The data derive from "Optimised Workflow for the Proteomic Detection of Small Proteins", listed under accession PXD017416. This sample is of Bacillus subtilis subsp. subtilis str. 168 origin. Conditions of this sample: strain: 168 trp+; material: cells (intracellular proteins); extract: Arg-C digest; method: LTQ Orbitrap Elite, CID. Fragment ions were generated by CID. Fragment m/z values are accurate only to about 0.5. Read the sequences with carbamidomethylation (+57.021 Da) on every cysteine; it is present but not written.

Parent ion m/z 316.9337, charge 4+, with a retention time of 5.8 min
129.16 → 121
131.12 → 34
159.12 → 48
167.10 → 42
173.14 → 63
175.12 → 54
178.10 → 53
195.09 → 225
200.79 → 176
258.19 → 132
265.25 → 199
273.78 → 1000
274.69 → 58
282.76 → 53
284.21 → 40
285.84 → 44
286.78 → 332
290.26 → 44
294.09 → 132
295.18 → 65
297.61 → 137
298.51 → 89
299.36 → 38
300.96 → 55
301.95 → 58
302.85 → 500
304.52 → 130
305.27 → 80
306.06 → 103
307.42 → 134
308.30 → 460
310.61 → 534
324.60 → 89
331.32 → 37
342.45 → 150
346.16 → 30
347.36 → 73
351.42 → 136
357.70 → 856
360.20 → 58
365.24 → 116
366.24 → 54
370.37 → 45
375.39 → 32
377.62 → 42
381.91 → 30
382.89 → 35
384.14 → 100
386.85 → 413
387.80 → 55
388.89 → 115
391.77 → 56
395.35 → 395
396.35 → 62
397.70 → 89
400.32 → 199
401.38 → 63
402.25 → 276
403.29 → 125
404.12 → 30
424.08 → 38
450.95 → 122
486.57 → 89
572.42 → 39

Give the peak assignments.
b6-H2O++: 273.78
y10+++: 357.70
y7++: 386.85
y5++: 286.78
b2: 195.09
y3: 400.32
y3++: 200.79
y6++: 351.42
b3: 294.09
y8++: 450.95
b4: 365.24
b8-H2O++: 388.89
y9++: 486.57
b8++: 397.70
y3 M+1: 401.38
y1: 175.12
a2: 167.10
y5: 572.42

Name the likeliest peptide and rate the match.
GHVAKAETAPKR - very strong

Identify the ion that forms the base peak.
Identity of m/z 273.78: b6-H2O++ - the first 6 residues (GHVAKA), charge 2+ after loss of water.